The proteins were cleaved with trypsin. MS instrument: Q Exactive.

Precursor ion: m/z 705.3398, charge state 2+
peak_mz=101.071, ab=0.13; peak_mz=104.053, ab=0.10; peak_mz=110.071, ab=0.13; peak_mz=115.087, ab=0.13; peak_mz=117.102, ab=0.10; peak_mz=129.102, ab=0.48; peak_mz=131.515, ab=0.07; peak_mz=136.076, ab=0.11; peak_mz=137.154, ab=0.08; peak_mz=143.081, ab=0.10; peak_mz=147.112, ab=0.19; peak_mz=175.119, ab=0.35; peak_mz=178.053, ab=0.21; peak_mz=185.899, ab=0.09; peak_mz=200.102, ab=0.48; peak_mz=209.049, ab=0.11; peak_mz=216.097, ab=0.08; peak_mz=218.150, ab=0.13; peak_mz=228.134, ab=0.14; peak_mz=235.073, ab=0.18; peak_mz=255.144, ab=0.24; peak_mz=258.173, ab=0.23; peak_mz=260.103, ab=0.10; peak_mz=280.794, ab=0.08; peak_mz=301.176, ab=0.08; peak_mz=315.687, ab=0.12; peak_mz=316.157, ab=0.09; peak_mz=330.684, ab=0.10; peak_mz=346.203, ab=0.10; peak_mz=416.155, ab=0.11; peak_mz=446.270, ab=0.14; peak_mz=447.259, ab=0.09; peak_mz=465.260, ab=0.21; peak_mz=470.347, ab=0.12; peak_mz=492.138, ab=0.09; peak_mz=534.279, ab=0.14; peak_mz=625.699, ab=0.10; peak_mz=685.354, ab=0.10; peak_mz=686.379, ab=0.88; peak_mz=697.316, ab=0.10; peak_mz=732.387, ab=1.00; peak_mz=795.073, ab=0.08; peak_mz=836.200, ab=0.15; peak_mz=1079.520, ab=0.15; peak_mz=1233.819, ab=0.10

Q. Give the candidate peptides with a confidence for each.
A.
1. AAGMSM[Oxidation]IPTSTGAAK [strong, 95%]

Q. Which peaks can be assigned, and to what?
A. 147.112 y1, 218.150 y2, 346.203 y4, 447.259 y5, 534.279 y6, 732.387 y8, 1079.520 y11, 143.081 b2, 200.102 b3, 129.102 y1-H2O, 115.087 a2, 260.103 internal AGM, 104.053 Imm-M

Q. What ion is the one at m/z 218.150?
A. m/z 218.150 represents y2, namely the last 2 residues (AK), charge 1+.

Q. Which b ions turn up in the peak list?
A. b2 and b3.

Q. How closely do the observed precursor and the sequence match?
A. Calc. m/z 705.3418, error -2.8 ppm.

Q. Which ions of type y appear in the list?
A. y1, y2, y4, y5, y6, y8 and y11.